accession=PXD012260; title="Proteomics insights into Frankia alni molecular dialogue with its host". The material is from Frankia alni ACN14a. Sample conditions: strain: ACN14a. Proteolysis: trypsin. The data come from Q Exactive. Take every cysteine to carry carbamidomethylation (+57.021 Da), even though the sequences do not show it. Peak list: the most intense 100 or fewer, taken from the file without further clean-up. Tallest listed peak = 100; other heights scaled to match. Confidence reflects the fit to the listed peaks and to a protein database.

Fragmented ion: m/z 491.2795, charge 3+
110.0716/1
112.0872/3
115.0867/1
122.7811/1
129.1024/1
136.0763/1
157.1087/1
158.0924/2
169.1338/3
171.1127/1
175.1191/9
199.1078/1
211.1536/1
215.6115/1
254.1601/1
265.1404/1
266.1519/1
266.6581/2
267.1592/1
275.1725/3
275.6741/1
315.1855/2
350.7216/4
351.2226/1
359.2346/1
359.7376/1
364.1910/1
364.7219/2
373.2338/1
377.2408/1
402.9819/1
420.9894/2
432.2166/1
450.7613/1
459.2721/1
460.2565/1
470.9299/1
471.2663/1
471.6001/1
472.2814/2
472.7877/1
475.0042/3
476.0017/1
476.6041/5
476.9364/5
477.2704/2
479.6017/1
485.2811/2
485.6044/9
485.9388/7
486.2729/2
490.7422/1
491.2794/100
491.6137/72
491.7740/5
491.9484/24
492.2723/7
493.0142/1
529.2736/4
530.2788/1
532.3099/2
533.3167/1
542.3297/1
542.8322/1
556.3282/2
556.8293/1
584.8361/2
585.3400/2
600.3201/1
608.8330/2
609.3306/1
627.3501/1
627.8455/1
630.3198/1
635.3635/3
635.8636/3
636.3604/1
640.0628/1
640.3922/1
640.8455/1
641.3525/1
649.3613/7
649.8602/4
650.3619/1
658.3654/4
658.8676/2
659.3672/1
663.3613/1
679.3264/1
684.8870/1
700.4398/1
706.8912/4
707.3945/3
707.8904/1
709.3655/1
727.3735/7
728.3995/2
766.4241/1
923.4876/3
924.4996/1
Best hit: RVHRPVPTPAGER (prob. 0.99)
Mods: none; Chemical formula: C63H106N24O17; Calculated mass: 1470.8168 Da; Error: -0.1 ppm; Share of listed intensity explained: 79%; Bond coverage: 10 of 12; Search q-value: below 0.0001; Species: Frankia alni; Measured neutral mass: 1470.817 Da; Order taken from the database: H3-R4, P5-V6
What each peak is: 175.1191: y1 +R, 432.2166: y4 +AGE, 529.2736: y5 +P, 265.1404: y5²⁺, 630.3198: y6 +T, 727.3735: y7 +P, 364.1910: y7²⁺, 923.4876: y9 +PV, 608.8330: y11²⁺ +HR, 658.3654: y12²⁺ +V, 275.1725: b4²⁺, 373.2338: b6²⁺ +PV, 472.2814: b8²⁺ +PT, 556.3282: b10²⁺ +PA, 584.8361: b11²⁺ +G, 649.3613: b12²⁺ +E, 157.1087: y1-H2O, 158.0924: y1-NH3, 709.3655: y7-H2O, 600.3201: y11-NH3²⁺, 532.3099: b4-NH3, 266.6581: b4-NH3²⁺, 315.1855: b5-NH3²⁺, 364.7219: b6-NH3²⁺, 640.8455: b12-NH3²⁺, 485.2811: precursor-H2O³⁺, 485.6044: precursor-NH3³⁺, 491.2794: precursor³⁺, 171.1127: int PT-CO, 199.1078: int PT, 254.1601: int RP, 110.0716: H immonium, 112.0872: R-NH3 immonium, 267.1592: b4-NH3²⁺ isotope, 275.6741: b4²⁺ isotope, 472.7877: b8²⁺ isotope, 485.9388: precursor-NH3³⁺ isotope, 486.2729: precursor-NH3³⁺ 2nd isotope, 491.6137: precursor³⁺ isotope, 491.9484: precursor³⁺ 2nd isotope, 530.2788: y5 isotope, 533.3167: b4-NH3 isotope, 556.8293: b10²⁺ isotope, 585.3400: b11²⁺ isotope, 609.3306: y11²⁺ isotope, 641.3525: b12-NH3²⁺ isotope, 649.8602: b12²⁺ isotope, 650.3619: b12²⁺ 2nd isotope, 658.8676: y12²⁺ isotope, 659.3672: y12²⁺ 2nd isotope